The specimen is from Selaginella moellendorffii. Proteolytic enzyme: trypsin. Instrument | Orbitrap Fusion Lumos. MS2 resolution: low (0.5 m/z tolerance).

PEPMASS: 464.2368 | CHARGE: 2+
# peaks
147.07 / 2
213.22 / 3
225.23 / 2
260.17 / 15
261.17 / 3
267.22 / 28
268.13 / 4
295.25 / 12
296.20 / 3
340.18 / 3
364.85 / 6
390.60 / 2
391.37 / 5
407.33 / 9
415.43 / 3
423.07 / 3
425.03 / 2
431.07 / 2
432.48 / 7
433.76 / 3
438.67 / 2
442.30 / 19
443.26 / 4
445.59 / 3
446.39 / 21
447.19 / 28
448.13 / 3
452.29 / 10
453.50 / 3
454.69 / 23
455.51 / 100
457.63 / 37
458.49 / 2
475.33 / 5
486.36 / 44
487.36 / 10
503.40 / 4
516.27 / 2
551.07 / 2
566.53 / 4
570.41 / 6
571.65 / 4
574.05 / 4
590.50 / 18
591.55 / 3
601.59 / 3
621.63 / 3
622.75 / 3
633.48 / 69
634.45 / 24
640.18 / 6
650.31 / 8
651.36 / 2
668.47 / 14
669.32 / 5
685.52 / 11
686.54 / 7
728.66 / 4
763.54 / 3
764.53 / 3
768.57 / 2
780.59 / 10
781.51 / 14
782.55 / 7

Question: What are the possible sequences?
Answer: FFM(+15.99)PEIK (98%)

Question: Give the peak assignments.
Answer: 260.17 (y(2)), 267.22 (a(2)), 295.25 (b(2)), 442.30 (b(3)), 443.26 (b(3) 13C), 455.51 (precursor-H2O++), 486.36 (y(4)), 487.36 (y(4) 13C), 633.48 (y(5)), 634.45 (y(5) 13C), 650.31 (b(5)-H2O), 651.36 (b(5)-H2O 13C), 668.47 (b(5)), 669.32 (b(5) 13C), 780.59 (y(6)), 781.51 (b(6)), 782.55 (b(6) 13C)

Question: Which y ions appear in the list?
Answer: y2, y4, y5 and y6.

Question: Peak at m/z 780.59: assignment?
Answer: m/z 780.59 = y(6); the last 6 residues (FMPEIK), charge 1+.

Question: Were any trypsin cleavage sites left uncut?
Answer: None present.